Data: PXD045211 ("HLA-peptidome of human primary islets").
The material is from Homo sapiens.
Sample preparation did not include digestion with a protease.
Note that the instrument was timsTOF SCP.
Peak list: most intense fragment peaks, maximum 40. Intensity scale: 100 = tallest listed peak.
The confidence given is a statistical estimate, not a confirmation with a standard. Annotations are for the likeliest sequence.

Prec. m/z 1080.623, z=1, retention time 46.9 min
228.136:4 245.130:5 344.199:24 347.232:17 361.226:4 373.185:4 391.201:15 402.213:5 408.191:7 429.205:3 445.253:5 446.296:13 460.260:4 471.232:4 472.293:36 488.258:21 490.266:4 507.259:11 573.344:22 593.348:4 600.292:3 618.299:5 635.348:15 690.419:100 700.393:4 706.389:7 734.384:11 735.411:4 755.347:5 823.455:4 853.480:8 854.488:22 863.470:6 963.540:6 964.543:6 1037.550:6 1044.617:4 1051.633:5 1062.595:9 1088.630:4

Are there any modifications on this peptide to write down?
Modifications to report: none.

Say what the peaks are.
347.232 → y3
446.296 → y4
593.348 → y5
690.419 → y6
853.480 → y7
228.136 → b2
391.201 → b3
488.258 → b4
734.384 → b6
963.540 → b8
471.232 → b4-NH3
618.299 → b5-NH3
460.260 → a4
706.389 → a6
1062.595 → parent-H2O
245.130 → int(PF)
344.199 → int(PFV)
408.191 → int(YPF)
472.293 → int(PFVK)
507.259 → int(YPFV)
573.344 → int(PFVKT)
964.543 → b8 isotope

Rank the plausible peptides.
NLYPFVKTV, probability 99%

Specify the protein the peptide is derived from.
Bifunctional purine biosynthesis protein ATIC (ATIC, P31939), residues 102 to 110.

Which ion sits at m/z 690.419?
The peak at m/z 690.419 belongs to y6, i.e. the last 6 residues (PFVKTV), charge 1+.

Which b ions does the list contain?
b2, b3, b4, b6 and b8.

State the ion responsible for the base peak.
For m/z 690.419, the assignment is y6: the last 6 residues (PFVKTV), charge 1+.